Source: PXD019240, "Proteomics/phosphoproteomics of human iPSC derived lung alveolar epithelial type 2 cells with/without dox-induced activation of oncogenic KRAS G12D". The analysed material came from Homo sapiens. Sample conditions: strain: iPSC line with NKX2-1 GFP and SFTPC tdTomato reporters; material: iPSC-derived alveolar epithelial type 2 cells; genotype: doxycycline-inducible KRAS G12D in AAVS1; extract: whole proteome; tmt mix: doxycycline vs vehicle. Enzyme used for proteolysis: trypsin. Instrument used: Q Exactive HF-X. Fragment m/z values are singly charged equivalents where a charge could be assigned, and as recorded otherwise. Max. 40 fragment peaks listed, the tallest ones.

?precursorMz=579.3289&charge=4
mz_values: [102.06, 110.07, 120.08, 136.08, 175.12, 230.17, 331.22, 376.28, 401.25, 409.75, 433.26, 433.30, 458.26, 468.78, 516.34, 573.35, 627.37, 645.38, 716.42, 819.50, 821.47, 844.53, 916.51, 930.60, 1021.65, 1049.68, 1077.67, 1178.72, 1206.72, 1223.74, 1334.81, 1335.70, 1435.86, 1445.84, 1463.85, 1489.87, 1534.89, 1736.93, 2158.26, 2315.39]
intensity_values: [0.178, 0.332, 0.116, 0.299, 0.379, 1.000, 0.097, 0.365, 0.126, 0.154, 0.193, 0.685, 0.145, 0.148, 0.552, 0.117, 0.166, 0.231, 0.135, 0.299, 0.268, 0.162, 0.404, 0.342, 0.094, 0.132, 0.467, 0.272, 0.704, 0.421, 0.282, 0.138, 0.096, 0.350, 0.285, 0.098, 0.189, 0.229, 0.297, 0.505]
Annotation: 230.17: cleaved tag, 433.30: y2, 516.34: y3-CH4SO, 376.28: y1, 1445.84: b8-H2O, 1463.85: b8, 1334.81: b7, 645.38: y4-CH4SO, 1534.89: b9, 102.06: imm E, 716.42: y5-CH4SO, 120.08: imm F, 1435.86: a8
Likeliest peptide: TIEK(+229.16)FEK(+229.16)EAAEM(+15.99)GK(+229.16) - likely